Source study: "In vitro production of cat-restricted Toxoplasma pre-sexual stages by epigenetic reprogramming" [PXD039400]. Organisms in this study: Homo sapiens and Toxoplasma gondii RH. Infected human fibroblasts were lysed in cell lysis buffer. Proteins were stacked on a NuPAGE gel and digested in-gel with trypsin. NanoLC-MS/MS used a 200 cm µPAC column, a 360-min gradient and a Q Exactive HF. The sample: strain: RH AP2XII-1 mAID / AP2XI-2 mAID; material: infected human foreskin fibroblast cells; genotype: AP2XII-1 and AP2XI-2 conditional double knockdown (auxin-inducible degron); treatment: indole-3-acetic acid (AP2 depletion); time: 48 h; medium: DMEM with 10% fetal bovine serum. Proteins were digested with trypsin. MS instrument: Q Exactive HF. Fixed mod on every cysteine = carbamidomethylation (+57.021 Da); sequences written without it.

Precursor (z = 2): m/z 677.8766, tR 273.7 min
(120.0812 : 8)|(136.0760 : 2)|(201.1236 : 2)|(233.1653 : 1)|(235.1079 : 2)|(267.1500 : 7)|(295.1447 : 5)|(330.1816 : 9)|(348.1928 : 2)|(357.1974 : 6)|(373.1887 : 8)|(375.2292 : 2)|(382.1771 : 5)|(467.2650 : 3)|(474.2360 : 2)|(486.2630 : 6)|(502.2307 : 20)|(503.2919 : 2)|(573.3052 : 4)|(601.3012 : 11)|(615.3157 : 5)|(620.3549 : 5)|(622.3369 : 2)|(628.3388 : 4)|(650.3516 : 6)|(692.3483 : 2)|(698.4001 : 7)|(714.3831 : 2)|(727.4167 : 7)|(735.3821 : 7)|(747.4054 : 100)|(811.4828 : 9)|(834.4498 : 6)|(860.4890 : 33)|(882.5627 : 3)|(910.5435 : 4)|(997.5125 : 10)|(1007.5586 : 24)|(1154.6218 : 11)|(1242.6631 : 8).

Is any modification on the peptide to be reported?
No, nothing to report.

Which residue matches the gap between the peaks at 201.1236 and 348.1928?
Difference 147.0692, in line with phenylalanine (F) (residue mass 147.0684).

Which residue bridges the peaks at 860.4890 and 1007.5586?
The residue matching the gap of 147.0696 is phenylalanine (F), residue mass 147.0684.

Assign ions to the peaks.
375.2292	y3
650.3516	y5
747.4054	y6
860.4890	y7
1007.5586	y8
1154.6218	y9
201.1236	b2
348.1928	b3
330.1816	b3-H2O
834.4498	b7-H2O
235.1079	internal SF
267.1500	internal FF-CO
295.1447	internal FF
373.1887	internal PFQ
382.1771	internal SFF
502.2307	internal PFQE
601.3012	internal PFQEV
120.0812	imm. F

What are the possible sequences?
LSFFLPFQEVK (99%)